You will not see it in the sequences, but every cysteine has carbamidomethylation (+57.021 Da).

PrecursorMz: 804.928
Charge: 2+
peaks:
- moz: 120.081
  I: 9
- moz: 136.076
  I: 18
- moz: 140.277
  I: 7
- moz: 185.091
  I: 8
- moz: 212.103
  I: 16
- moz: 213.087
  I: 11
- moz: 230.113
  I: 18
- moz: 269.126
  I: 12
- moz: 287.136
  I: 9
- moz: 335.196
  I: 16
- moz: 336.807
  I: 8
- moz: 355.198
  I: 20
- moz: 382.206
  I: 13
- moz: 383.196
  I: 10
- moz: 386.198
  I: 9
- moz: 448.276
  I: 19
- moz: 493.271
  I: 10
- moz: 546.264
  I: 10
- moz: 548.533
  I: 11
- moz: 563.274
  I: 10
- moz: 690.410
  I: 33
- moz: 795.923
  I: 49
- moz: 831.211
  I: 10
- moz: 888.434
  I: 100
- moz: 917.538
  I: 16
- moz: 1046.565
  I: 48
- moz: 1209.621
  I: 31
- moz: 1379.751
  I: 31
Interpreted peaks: precursor-H2O 2+ at 795.923 | y9 at 1046.565 | y6 at 690.410 | y10 at 1209.621 | y12 at 1379.751 | y4 at 448.276 | b2 at 230.113 | Y immonium at 136.076 | y3 at 335.196 | b2-H2O at 212.103 | y8 at 917.538 | b4-H2O at 382.206 | b3-H2O at 269.126 | b2-NH3 at 213.087 | b5-NH3 at 546.264 | b5 at 563.274 | b4-NH3 at 383.196 | b3 at 287.136
Sequence: QTGLYENLLELSTK, probability 99%
Modified residues: none | Elemental formula: C71H117N17O25 | Explained intensity: 66% | Order taken from the database: Q1-T2, N7-L8, L9-E10, S12-K14

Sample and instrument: Organisms in this study: Spodoptera frugiperda and Trichoplusia ni. The sample: strain: High Five; material: cells; extract: tryptic peptides, high pH reversed-phase prefractionated; method: MaxQuant Andromeda peak list, HCD FTMS. For digestion, trypsin was used. Multiply charged fragments may be listed at their singly charged m/z, since the data were charge-deconvoluted.